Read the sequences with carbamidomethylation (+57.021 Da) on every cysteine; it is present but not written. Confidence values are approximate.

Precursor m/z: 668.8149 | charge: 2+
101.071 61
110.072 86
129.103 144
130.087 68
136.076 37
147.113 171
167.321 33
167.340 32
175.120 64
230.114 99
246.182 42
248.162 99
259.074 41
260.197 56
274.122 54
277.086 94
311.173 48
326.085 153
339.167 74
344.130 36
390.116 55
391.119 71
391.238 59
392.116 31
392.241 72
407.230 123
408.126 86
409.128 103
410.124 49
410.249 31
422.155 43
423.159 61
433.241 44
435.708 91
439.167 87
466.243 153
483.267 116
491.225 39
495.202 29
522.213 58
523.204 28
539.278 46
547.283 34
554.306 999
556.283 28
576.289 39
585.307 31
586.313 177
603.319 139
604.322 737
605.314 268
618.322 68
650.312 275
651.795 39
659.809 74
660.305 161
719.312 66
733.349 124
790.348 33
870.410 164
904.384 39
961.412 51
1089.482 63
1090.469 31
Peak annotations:
101.071,imm. Q
110.072,imm. H
129.103,y1-H2O
130.087,y1-NH3
147.113,y1
248.162,y2
311.173,a3
339.167,b3
433.241,y4
435.708,y8++
491.225,y9-NH3++
547.283,y5
556.283,y10++
618.322,y6
659.809,precursor-H2O++
660.305,precursor-NH3++
719.312,b6
733.349,y7
790.348,b7
870.410,y8
904.384,b8
961.412,b9
1089.482,b10
ID: [Gln->pyro-Glu]-QNLQHDANGQTK [confident]
Chemical formula: C54H85N19O21; Monoisotopic mass: 1335.6167 Da; Intensity explained: 28%; Backbone bonds with an ion: 10 of 11; Taxon: Gallus gallus; Order not fixed by the main ion series: Q1-N2

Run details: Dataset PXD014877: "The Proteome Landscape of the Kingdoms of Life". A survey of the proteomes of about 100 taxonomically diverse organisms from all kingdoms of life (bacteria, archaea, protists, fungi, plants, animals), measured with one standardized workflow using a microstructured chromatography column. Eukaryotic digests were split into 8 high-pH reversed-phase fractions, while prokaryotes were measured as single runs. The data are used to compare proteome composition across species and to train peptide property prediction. The sample: organism: Gallus gallus; fraction: high-pH fraction 7. Cleaved with trypsin. Spectra were acquired by HCD fragmentation; the instrument was Q Exactive.